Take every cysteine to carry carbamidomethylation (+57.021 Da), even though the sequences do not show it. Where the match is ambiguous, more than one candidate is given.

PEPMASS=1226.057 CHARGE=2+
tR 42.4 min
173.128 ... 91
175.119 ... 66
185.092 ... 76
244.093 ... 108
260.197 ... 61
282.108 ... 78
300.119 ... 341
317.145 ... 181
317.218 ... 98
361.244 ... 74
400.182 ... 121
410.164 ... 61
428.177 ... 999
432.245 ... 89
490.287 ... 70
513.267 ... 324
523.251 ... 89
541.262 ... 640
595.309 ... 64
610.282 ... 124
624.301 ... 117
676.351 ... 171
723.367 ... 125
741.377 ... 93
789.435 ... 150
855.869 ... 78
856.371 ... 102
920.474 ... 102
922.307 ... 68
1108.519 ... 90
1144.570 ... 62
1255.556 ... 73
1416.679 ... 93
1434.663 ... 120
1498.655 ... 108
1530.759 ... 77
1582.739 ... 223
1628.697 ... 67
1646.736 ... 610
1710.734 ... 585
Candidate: TVPSDQIPDGWM(ox)GM(ox)DIGEETIK
Match confidence: fairly high
Chemical formula: C104H163N25O39S2 | Explained intensity: 70% | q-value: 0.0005 | Protein: Phosphoglycerate kinase (pgk, A3DBQ0) | Protein's organism: Acetivibrio thermocellus | Neutral mass: 2450.099 Da
Labelled peaks: 428.177 = internal PSDQ | 541.262 = internal PSDQI | 1646.736 = y_15-CH4SO | 1710.734 = y_15 | 300.119 = internal PSD | 676.351 = y_6 | 789.435 = y_7 | 723.367 = b_7-H2O | 610.282 = b_6-H2O | 1434.663 = y_13-CH4SO | 1498.655 = y_13 | 856.371 = y_15^2 13C | 741.377 = b_7 | 173.128 = a_2 | 1108.519 = y_10 | 855.869 = y_15^2 | 282.108 = internal PSD-H2O | 361.244 = y_3 | 1255.556 = y_11 | 490.287 = y_4 | 260.197 = y_2

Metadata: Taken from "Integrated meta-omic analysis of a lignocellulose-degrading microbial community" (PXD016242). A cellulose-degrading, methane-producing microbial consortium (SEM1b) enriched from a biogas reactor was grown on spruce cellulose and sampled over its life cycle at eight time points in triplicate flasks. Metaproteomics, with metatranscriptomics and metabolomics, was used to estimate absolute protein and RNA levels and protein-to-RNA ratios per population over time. Recorded for this sample: organism: SEM1b microbial consortium (Ruminiclostridium thermocellum, Coprothermobacter proteolyticus, Methanothermobacter thermautotrophicus and others); material: cells from culture; medium: spruce cellulose medium; time: 23 h. Cleavage enzyme: trypsin. Instrument: Q Exactive (fragmentation by HCD).